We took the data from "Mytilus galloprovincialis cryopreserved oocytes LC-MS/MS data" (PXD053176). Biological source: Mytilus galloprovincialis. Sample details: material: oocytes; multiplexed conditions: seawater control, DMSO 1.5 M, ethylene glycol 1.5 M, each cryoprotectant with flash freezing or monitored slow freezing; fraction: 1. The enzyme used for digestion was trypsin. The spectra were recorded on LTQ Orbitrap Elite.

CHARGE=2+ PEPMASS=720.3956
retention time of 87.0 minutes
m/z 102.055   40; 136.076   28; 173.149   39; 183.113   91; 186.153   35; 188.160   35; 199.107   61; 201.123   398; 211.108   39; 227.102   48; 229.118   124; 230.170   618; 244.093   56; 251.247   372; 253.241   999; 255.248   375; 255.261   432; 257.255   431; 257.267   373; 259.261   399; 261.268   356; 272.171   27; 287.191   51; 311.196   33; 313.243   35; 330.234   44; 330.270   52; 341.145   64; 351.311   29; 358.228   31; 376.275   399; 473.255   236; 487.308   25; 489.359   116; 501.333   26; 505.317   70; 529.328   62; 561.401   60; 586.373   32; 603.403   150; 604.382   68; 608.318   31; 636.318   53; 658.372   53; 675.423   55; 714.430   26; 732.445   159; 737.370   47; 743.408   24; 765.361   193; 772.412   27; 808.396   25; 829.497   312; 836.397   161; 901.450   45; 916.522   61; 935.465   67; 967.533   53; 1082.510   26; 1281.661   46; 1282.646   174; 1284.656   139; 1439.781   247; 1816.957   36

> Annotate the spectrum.
102.055 imm. E
136.076 imm. Y
230.170 whole tag
287.191 b1
330.234 a2
358.228 b2
376.275 y1
473.255 b3
487.308 y2-H2O
505.317 y2
586.373 y3-H2O
604.382 y3
636.318 b4
675.423 y4
737.370 a5
765.361 b5
836.397 b6
935.465 b7
967.533 y6
1439.781 precursor

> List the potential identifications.
1. (+229.16)-GADYEAVEK(+229.16) - firm, 99%